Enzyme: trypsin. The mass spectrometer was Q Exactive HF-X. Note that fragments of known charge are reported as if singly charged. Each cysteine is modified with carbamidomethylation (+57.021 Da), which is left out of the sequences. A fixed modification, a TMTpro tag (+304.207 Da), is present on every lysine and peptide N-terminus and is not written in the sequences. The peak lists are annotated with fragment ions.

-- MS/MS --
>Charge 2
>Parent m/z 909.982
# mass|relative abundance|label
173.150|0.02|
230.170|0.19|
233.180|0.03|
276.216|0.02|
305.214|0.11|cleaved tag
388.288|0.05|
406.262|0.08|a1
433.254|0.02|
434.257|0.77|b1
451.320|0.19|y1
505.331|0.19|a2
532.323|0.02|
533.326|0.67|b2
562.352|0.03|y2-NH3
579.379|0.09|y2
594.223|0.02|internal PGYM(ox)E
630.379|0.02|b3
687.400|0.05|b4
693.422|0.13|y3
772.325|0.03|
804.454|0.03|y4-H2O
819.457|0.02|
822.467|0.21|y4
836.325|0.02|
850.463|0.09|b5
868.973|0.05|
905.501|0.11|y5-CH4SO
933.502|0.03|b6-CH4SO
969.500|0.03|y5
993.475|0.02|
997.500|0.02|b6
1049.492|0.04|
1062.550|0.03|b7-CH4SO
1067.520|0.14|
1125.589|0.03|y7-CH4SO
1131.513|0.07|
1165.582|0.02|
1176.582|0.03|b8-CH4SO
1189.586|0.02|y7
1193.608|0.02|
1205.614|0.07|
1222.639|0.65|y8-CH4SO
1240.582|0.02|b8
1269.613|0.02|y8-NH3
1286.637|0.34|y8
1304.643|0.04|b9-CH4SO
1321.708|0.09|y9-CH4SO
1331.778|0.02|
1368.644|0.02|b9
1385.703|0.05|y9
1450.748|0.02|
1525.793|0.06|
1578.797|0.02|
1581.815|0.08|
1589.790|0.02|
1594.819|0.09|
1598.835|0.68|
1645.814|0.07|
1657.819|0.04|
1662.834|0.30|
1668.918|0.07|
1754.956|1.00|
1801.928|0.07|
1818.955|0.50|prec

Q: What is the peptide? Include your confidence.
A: EVPGYM(ox)ENQK
Confidence: confident
Alternative assignments: none close

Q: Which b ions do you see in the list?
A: b1, b2, b3, b4, b5, b6, b8 and b9.

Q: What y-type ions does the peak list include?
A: y1, y2, y3, y4, y5, y7, y8 and y9.

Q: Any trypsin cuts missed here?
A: Zero missed sites.

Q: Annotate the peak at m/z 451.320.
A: What appears at m/z 451.320 is y1, namely the last residue (K), charge 1+.